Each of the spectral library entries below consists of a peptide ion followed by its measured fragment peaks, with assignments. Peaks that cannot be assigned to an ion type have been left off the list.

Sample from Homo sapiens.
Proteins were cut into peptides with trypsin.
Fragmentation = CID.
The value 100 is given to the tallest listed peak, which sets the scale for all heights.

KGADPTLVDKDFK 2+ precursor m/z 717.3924
84.08 16 K-NH3 immonium
129.10 19 y1-H2O
215.14 5 internal TL
257.16 6 b3
294.19 68 y2
354.18 5 b4-H2O
355.16 8 b4-NH3
372.19 87 b4
409.21 17 y3
526.29 3 internal PTLVD
537.31 26 y4
570.29 5 b6
652.33 17 y5
683.37 9 b7
751.40 9 y6
782.45 10 b8
897.47 26 b9
1025.56 8 b10
1062.58 100 y9
1140.59 48 b11
1305.66 9 y12
Chance of being right: 99%

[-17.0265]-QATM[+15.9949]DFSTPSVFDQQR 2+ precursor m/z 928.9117
120.08 3 F immonium
199.11 3 internal TP
263.07 3 internal M[+15.9949]D
303.18 6 y2
413.15 8 b4-H2O
431.23 11 internal PSVF
546.19 79 b5
665.26 24 a6
693.26 54 b6
762.28 8 b7-H2O
780.29 7 b7
792.40 3 y6
863.32 12 b8-H2O
879.42 4 y7
976.49 100 y8
1077.53 23 y9
1164.57 30 y10
1426.66 3 y12
Chance of being right: 99%